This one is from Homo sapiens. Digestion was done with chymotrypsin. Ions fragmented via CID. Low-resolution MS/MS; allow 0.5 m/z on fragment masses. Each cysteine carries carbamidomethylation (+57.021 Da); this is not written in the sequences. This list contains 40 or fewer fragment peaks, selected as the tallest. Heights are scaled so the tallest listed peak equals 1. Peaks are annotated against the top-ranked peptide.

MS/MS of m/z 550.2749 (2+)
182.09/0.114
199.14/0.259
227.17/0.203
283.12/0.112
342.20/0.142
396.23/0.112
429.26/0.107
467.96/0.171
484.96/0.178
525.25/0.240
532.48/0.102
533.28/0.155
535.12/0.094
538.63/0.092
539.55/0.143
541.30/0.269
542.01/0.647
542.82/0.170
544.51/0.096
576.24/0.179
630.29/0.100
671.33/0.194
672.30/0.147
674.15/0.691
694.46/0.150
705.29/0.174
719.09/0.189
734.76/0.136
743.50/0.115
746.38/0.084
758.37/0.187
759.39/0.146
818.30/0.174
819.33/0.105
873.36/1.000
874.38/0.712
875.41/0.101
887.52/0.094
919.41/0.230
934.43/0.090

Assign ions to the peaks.
671.33 y6 | 758.37 y7 | 873.36 y8 | 227.17 b2 | 342.20 b3 | 429.26 b4 | 934.43 b9 | 199.14 a2 | 541.30 prec-H2O^2 | 874.38 y8 isotope

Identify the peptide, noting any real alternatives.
{"LIDSPGHVDF": "99%"}

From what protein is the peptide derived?
Elongation factor-like GTPase 1 (EFL1, Q7Z2Z2), residues 90 to 99 (not unique: other genes encoding it, 1).

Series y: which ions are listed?
y6, y7 and y8.